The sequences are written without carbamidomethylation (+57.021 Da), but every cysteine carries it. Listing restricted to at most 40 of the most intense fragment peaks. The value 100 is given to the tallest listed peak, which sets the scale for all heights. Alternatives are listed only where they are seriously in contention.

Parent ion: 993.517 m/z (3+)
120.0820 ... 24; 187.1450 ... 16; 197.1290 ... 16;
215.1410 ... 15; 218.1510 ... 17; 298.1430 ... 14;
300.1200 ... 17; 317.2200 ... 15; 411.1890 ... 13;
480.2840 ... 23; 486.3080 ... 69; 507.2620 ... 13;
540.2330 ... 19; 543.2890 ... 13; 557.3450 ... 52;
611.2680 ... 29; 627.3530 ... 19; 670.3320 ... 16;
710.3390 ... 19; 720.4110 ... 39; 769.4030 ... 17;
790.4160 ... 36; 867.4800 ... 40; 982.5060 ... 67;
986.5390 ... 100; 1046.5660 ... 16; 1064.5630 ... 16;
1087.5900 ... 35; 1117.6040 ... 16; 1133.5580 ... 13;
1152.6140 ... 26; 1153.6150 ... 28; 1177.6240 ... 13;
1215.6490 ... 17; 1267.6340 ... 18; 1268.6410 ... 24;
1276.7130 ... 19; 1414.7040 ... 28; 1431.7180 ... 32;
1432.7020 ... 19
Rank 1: GALGPFGFSVLATESLSEQTPVYFYVAK - 90%
Modified residues: none
Calculated mass: 2977.5113 Da
Explained intensity: 40%
Bonds covered: 12 of 27
Observed mass: 2977.529 Da
Stretches of unproven order: G1-F6, G7-L11, T13-L16, S17-E18, P21-V22, A27-K28
Marked peaks: 218.15 (y2), 317.22 (y3), 480.28 (y4), 627.35 (y5), 790.42 (y6), 986.54 (y8), 1087.59 (y9), 1215.65 (y10), 1431.72 (y12), 543.29 (b6), 1046.57 (b11), 1117.60 (b12), 1414.70 (y12-NH3), 1064.56 (y19-NH3(2+)), 507.26 (internal PVYF), 120.08 (immonium F)

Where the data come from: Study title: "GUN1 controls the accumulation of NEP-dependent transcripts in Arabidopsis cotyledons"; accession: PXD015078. Origin (species): Arabidopsis thaliana. Recorded for this sample: strain: Col-0; genotype: wild type; material: seedlings (cotyledons); treatment: lincomycin; time: 6 days after sowing; extract: soluble protein fraction. Proteins were proteolysed with trypsin. The mass spectrometer used for acquisition was Q Exactive.